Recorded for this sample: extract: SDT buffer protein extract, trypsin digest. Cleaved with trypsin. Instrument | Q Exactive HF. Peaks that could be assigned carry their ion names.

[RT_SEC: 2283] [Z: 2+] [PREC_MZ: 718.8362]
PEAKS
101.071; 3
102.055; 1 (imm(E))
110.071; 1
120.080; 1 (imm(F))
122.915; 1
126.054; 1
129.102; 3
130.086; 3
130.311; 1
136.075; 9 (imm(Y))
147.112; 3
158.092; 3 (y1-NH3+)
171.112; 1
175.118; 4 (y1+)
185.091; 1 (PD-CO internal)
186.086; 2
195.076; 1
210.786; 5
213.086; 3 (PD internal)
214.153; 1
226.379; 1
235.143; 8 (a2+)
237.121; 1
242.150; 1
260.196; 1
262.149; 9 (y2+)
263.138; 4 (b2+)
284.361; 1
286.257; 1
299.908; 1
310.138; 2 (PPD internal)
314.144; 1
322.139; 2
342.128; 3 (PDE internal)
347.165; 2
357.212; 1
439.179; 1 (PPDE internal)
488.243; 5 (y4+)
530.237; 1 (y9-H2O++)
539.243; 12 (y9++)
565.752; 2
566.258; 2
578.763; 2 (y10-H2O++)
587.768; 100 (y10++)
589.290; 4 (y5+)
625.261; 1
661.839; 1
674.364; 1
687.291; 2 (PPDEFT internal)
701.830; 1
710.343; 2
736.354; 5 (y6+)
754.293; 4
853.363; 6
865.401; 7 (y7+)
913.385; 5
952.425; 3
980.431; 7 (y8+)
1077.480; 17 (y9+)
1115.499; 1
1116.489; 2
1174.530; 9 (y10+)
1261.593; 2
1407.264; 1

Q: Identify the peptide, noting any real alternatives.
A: YVPPDEFTPESR
P(correct): 99%

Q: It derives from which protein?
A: Uncharacterized protein LOC116290231 (LOC116290231, A0A6P8HK77, Actinia tenebrosa), residues 5 to 16.

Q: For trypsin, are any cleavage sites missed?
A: No missed cleavages.